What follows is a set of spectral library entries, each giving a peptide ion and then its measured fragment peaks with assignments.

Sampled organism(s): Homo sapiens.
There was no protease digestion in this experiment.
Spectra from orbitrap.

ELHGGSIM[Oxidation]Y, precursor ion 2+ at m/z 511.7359
71.086: 108
74.061: 62
84.045: 66 Imm-E-H2O
84.082: 135
85.102: 108
86.097: 831 Imm-L/I
101.060: 36
110.072: 429 Imm-H
120.081: 86
129.055: 120
129.102: 199
136.076: 915 Imm-Y
143.155: 211
147.065: 71
149.027: 35
165.055: 459
180.102: 34
182.082: 876 y1
183.113: 43 internal-SI-H2O
187.108: 51
195.088: 55 internal-HG
197.128: 72
201.124: 126 internal-SI
203.103: 66
215.140: 132 a2
218.372: 112
237.089: 81
252.106: 38
265.118: 417 y2-CH4SO
283.112: 88
295.077: 30
311.109: 49
312.091: 27
321.131: 39
329.116: 311 y2
334.184: 48
339.141: 34 internal-HGGS
358.673: 93
362.181: 152 b3-H2O
380.193: 324 b3
389.202: 38
434.215: 76
437.218: 87 b4
452.227: 114
458.233: 27
476.221: 80 b5-H2O
494.234: 102 b5
535.262: 39
545.246: 130
553.274: 61 a6
563.257: 537 b6-H2O
579.281: 126 y6-CH4SO
581.269: 534 b6
599.257: 36
648.342: 146
658.329: 195
666.361: 338 a7
676.342: 999 b7-H2O
694.353: 827 b7
728.307: 63
777.380: 69
823.369: 73 b8-H2O
841.386: 150 b8
940.453: 62
Confidence in the match: 0.99

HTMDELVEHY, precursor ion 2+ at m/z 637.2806
101.072: 16
102.055: 40 Imm-E
110.072: 999 Imm-H
116.071: 517
120.081: 109
129.102: 18
136.076: 58 Imm-Y
138.066: 36
156.077: 34
166.097: 19
173.129: 17
183.112: 20
185.092: 65
195.112: 18
201.087: 21
201.124: 73
203.103: 309
211.118: 44 a2
215.139: 36 internal-EL-CO
218.218: 65
221.103: 28 b2-H2O
239.114: 190 b2
243.134: 17 internal-EL
249.099: 21 internal-EH-H2O
254.151: 30
261.123: 16
267.109: 46 internal-EH
288.119: 17
301.130: 45 y2-H2O
319.141: 225 y2
348.159: 22
389.169: 30
427.238: 23
430.173: 48 y3-H2O
445.209: 50
448.182: 49 y3
455.231: 109
463.217: 19
485.184: 23 b4
489.204: 16 internal-MDEL
524.250: 37
542.265: 104
547.250: 21 y4
560.271: 102
598.287: 19
614.219: 20 b5
628.278: 22 p-H2O^2+
628.775: 41 p-NH3^2+
639.314: 19
657.323: 102
709.302: 16 b6-H2O
713.346: 46
727.308: 35 b6
744.348: 17
808.358: 28 b7-H2O
810.383: 33
826.381: 37 b7
854.371: 17
856.393: 61
937.402: 120 b8-H2O
955.409: 83 b8
1035.448: 37 y8
1136.492: 55 y9
1273.571: 56
Confidence in the match: 0.99

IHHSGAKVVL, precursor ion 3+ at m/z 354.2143
74.061: 15
84.045: 35
84.081: 155 Imm-K-NH3
86.097: 999 Imm-L/I
91.058: 231
110.072: 210 Imm-H
120.081: 52
129.103: 198
132.102: 193 y1
136.076: 31
166.062: 59
171.149: 38 internal-VV-CO
183.149: 13
197.128: 21
199.144: 27 internal-VV
201.123: 19
213.112: 158
223.155: 16 a2
225.098: 25 internal-HS
231.171: 67 y2
234.124: 32
247.129: 13 internal-HH-CO
251.151: 112 b2
258.099: 57
268.978: 33
275.125: 120 internal-HH
277.143: 14
277.990: 12
285.010: 280
303.020: 71
303.119: 13
320.922: 23
326.200: 15
330.850: 35
345.195: 15
350.187: 34
356.228: 17 internal-GAKV
366.201: 24 b7^2+
370.192: 28
373.081: 87
388.212: 52 b3
394.732: 46
415.736: 24 b8^2+
425.251: 47
443.262: 48
451.271: 13
455.299: 13
474.271: 15 y9^2+
481.251: 41
490.216: 30
514.335: 17
542.329: 37
552.326: 11
562.311: 86
603.300: 56 b6
618.311: 48
620.328: 14
651.394: 15
673.423: 28 y7
679.387: 25
699.363: 35
717.377: 80
731.402: 33 b7
816.445: 47
Confidence in the match: 0.99

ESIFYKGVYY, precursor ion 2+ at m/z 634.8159
91.054: 30
101.071: 14
102.056: 48 a1
119.049: 28
120.081: 368 Imm-F
123.045: 21
126.055: 26
129.103: 157
136.076: 999 Imm-Y
146.007: 15
165.055: 208
171.077: 35
173.129: 54 internal-SI-CO
182.082: 420 y1
189.088: 70 a2
199.072: 147 b2-H2O
201.124: 31 internal-SI
215.139: 20
217.082: 130 b2
228.135: 24
233.165: 31
247.109: 22
247.144: 23
257.196: 20
265.119: 21
284.161: 21
285.194: 49 internal-KGV
292.166: 77 internal-YK
294.147: 21
304.394: 19
312.156: 113 b3-H2O
313.191: 35
320.161: 20 internal-GVY
329.183: 16
330.171: 18 b3
345.144: 152 y2
420.261: 31
431.231: 29
439.236: 24 internal-FYK
448.256: 116 internal-YKGV
459.224: 143 b4-H2O
476.249: 36
482.327: 18
492.245: 18
496.254: 22 internal-FYKG
520.706: 18
567.327: 38
583.324: 31
595.320: 123
596.332: 28
611.321: 28
629.324: 111 y5
661.336: 24
665.315: 228
666.001: 21
708.400: 24
758.386: 61
792.393: 74 y6
807.400: 42 b7-H2O
878.483: 34
906.475: 59 b8-H2O
924.468: 31 b8
939.464: 109 y7
940.455: 39
Confidence in the match: 0.99

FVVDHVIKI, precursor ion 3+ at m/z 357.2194
84.082: 58 Imm-K-NH3
86.097: 346 Imm-L/I
91.058: 78
103.055: 19
110.072: 44 Imm-H
120.081: 999 Imm-F
129.103: 266
132.102: 84 y1
147.113: 12
171.150: 87 internal-VV-CO
186.124: 20
187.108: 36 internal-VD-CO
199.144: 20 internal-VV
215.103: 20 internal-VD
219.149: 253 a2
237.134: 26 internal-HV
242.187: 22 y2-H2O
243.171: 16 y2-NH3
247.145: 35 b2
253.094: 39 internal-DH
255.171: 16
260.197: 81 y2
285.010: 21
287.008: 65
305.018: 16
305.211: 25 y5^2+
325.213: 167
334.151: 18
350.218: 16 internal-HVI
352.162: 168 internal-VDH
359.029: 101
362.722: 13 y6^2+
373.279: 29 y3
375.079: 24
412.257: 29 y7^2+
423.237: 30
433.219: 17
451.230: 129 internal-VVDH
465.246: 47 internal-DHVI
472.348: 16 y4
496.322: 30
550.300: 67
564.312: 63
609.408: 42 y5
611.351: 17
663.380: 25
710.425: 46
724.437: 59 y6
809.490: 15
Confidence in the match: 0.99

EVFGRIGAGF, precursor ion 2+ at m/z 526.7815
84.045: 44 Imm-E-H2O
84.082: 12
86.097: 195 Imm-L/I
102.055: 90 a1
120.081: 848 Imm-F
129.067: 13 internal-GA
129.103: 46
136.076: 59
138.092: 10
145.404: 12
156.078: 14
156.103: 45
158.093: 28
165.055: 36
166.087: 408 y1
171.114: 12 internal-IG
177.103: 107
182.082: 59
183.113: 307
186.087: 37 internal-GAG
187.106: 19
201.088: 30
201.124: 768 a2
205.095: 14 y2-H2O
211.107: 94 b2-H2O
215.140: 16
219.149: 10
220.367: 34
223.108: 280 y2
229.119: 147 b2
282.144: 16
333.157: 15 y4-H2O
344.172: 20
361.200: 12 internal-FGR
383.214: 29
411.188: 11
496.298: 34
512.291: 13
531.301: 10
571.296: 111 b5-H2O
589.305: 12 b5
602.340: 52
620.351: 41 y6
643.362: 45
656.390: 18
659.365: 99
677.375: 529 y7
684.381: 18 b6-H2O
741.406: 114 b7-H2O
759.413: 20 b7
784.449: 111
812.441: 177 b8-H2O
823.360: 22
824.442: 999 y8
841.477: 18
859.460: 16
869.468: 161 b9-H2O
Confidence in the match: 0.99